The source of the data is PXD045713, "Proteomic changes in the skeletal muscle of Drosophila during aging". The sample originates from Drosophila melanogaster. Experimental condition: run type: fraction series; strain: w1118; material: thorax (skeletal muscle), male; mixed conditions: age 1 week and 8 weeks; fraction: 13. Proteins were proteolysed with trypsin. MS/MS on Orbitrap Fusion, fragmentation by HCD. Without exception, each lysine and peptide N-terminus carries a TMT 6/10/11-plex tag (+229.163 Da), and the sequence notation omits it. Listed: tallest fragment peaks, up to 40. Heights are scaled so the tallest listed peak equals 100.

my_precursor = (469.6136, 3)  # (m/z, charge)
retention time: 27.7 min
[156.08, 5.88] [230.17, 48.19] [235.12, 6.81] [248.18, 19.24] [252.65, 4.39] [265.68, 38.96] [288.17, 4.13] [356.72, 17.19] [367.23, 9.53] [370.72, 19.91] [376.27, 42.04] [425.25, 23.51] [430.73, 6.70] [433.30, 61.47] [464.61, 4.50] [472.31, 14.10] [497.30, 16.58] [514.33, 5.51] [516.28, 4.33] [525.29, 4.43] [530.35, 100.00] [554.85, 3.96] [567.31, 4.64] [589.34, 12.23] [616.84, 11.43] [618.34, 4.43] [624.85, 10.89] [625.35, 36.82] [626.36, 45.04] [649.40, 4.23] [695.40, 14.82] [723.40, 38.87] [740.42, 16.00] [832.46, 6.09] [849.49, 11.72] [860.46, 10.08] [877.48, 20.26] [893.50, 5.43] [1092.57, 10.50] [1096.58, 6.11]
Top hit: QRPEHPGK (confidence 99%)
Chemical formula: C56[13C]8H105N17[15N]2O16
Theoretical neutral mass: 1405.8196 Da
Precursor mass error: -0.4 ppm
Bonds covered: 5 of 7
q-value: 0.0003
Precursor neutral mass: 1405.819 Da
Residues whose order the peaks leave open: Q1-R2, P3-E4
Matched peaks: 376.27 y1 | 433.30 y2 | 530.35 y3 | 265.68 y3++ | 893.50 y6 | 514.33 b2 | 740.42 b4 | 370.72 b4++ | 877.48 b5 | 516.28 b7++ | 649.40 y4-H2O | 497.30 b2-NH3 | 723.40 b4-NH3 | 860.46 b5-NH3 | 430.73 b5-NH3++ | 849.49 a5 | 235.12 internal HP | 230.17 tag ion